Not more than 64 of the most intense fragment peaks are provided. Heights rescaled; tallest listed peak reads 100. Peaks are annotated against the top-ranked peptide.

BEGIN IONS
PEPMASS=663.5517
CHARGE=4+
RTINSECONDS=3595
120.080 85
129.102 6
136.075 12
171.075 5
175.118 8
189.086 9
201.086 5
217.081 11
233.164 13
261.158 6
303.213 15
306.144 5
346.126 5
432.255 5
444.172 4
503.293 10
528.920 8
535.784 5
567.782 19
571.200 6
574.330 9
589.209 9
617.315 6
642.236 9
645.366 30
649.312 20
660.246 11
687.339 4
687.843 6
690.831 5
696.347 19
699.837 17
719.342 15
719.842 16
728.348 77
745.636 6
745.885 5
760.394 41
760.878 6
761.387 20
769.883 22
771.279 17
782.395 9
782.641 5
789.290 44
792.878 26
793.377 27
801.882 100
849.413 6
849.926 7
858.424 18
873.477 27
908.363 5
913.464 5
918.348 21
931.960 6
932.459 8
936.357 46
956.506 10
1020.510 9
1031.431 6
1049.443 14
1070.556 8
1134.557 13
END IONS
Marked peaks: 801.882 [y(14)²⁺] | 120.080 [Imm-F] | 728.348 [y(13)²⁺] | 936.357 [b(9)] | 789.290 [b(8)] | 760.394 [y(7)] | 645.366 [y(6)] | 793.377 [y(14)-H2O²⁺ iso1] | 873.477 [y(8)] | 792.878 [y(14)-H2O²⁺] | 769.883 [y(14)-CH4SO²⁺] | 918.348 [b(9)-H2O] | 649.312 [y(11)²⁺] | 696.347 [y(13)-CH4SO²⁺] | 567.782 [y(10)²⁺] | 858.424 [y(15)²⁺] | 699.837 [y(12)²⁺] | 771.279 [b(8)-H2O] | 719.842 [y(13)-H2O²⁺ iso1] | 719.342 [y(13)-H2O²⁺] | 303.213 [y(2)] | 1049.443 [b(10)] | 1134.557 [y(10)] | 233.164 [int(FI-CO)] | 136.075 [Imm-Y] | 217.081 [b(2)] | 660.246 [b(7)] | 503.293 [y(4)] | 589.209 [b(6)] | 1020.510 [y(9)] | 574.330 [y(5)] | 642.236 [b(7)-H2O] | 189.086 [a(2)] | 932.459 [y(16)²⁺ iso1] | 175.118 [y(1)] | 1070.556 [y(10)-CH4SO] | 849.413 [y(15)-H2O²⁺] | 617.315 [y(11)-CH4SO²⁺] | 1031.431 [b(10)-H2O] | 571.200 [b(6)-H2O] | 931.960 [y(16)²⁺] | 261.158 [int(FI)] | 432.255 [y(3)] | 908.363 [a(9)] | 690.831 [y(12)-H2O²⁺] | 201.086 [int(EA)] | 306.144 [int(FGT)] | 535.784 [y(10)-CH4SO²⁺] | 346.126 [b(3)]
Top candidate: TDEGGEAEFIFGTYNM(ox)IDAAAEKR (0.99)
Modifications: oxidation on M16; Elemental formula: C114H171N29O42S; Calculated mass: 2650.1857 Da; Precursor mass error: -3.0 ppm; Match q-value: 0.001; Protein match: Actin-related protein 7 (ARP7, Q12406); Position in protein: 39-62

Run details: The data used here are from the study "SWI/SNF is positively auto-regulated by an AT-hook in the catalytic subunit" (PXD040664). The sample is from Saccharomyces cerevisiae. Sample details: material: purified SWI/SNF complex bound to nucleosomes; treatment: BS3 crosslinking; dose: 115 uM BS3; time: 2 h crosslinking. The sample was digested using trypsin. Fragment spectra were generated by HCD and measured on LTQ Orbitrap Elite.